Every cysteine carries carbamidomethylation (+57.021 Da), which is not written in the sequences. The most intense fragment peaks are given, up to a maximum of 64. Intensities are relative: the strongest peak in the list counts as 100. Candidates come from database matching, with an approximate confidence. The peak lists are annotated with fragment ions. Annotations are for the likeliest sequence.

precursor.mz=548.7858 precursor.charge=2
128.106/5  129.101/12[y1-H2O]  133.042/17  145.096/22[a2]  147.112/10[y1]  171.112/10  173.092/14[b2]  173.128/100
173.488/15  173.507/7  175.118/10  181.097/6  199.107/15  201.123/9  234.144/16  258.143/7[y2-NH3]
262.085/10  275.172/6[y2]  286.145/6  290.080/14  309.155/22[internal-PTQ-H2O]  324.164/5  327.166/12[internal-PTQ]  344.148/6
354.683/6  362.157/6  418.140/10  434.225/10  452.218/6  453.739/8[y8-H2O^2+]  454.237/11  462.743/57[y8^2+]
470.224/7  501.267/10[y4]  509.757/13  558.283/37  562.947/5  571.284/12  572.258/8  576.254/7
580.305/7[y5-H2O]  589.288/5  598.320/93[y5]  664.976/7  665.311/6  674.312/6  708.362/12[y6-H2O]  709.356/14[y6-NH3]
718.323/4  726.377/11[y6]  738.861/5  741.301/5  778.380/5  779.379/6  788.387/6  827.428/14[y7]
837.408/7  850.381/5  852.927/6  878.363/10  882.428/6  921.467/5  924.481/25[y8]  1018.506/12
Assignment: TAPTQPPEQK
Confidence: 99%
Calculated mass: 1095.5560 Da | Explained intensity: 42% | Residues the ladder does not order: T1-A2, P7-E8
Looks chimeric with: SICEQVSHHPPAAAHHAESK (4+, m/z 549.01): b2 201.123, y2 234.144, y4 434.225, y5 571.284, y7 779.379, y10 1018.506

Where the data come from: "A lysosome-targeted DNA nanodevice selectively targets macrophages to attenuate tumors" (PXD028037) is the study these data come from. Organism(s): Mus musculus. Cells lysed in 4% sodium deoxycholate, reduced with DTT, alkylated with iodoacetamide, trypsin digested overnight, SDC removed by TFA precipitation, desalted on Oasis HLB µElution plate; LC-MS/MS on Orbitrap Fusion Lumos. Digested with trypsin. Data were collected with HCD fragmentation on Orbitrap Fusion Lumos.